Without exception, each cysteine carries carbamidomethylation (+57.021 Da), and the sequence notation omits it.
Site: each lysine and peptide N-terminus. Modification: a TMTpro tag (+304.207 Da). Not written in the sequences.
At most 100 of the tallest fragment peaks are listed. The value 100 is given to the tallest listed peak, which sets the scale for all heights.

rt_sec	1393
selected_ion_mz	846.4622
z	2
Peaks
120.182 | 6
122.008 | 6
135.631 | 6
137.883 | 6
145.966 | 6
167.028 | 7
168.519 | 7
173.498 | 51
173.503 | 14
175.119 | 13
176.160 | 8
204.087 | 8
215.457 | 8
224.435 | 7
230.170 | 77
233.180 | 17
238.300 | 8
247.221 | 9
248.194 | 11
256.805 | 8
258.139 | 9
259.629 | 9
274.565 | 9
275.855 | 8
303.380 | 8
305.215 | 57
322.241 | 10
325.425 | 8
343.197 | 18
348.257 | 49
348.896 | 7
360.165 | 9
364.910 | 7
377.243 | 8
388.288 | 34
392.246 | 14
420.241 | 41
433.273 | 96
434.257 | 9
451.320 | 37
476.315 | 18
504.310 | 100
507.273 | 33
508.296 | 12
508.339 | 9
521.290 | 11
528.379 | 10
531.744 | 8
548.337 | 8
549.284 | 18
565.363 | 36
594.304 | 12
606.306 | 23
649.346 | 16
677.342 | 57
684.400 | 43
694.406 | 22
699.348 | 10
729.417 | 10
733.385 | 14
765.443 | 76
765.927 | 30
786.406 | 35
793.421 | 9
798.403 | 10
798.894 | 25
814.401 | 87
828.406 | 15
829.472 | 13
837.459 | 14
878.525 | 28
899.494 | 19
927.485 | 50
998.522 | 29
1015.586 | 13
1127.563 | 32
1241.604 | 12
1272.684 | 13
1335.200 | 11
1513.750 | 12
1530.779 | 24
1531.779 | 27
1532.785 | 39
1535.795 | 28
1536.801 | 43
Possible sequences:
* DEGAHLAENK | 99%
Modified residues: only the fixed ones
Calculated monoisotopic mass: 1690.9135 Da
Explained intensity: 40%
Protein match: Tetratricopeptide repeat domain 33 (Ttc33, A0ABK0LRU6)
Assigned peaks:
whole tag 305.215
a1 392.246
b1 420.241
y1 451.320
y6^2 508.296
a2 521.290
y2-NH3 548.337
b2 549.284
y2 565.363
b3 606.306
a4 649.346
b4 677.342
y3 694.406
y4 765.443
a5 786.406
b5 814.401
p-H2O^2 837.459
y5 878.525
a6 899.494
b6 927.485
b7 998.522
y6 1015.586
b8 1127.563
b9 1241.604
y9 1272.684

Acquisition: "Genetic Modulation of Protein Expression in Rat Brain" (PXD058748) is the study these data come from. Source species: Rattus norvegicus. Conditions of this sample: material: whole brain. Cleaved with trypsin. Precursors were fragmented using HCD; instrument: Orbitrap Fusion.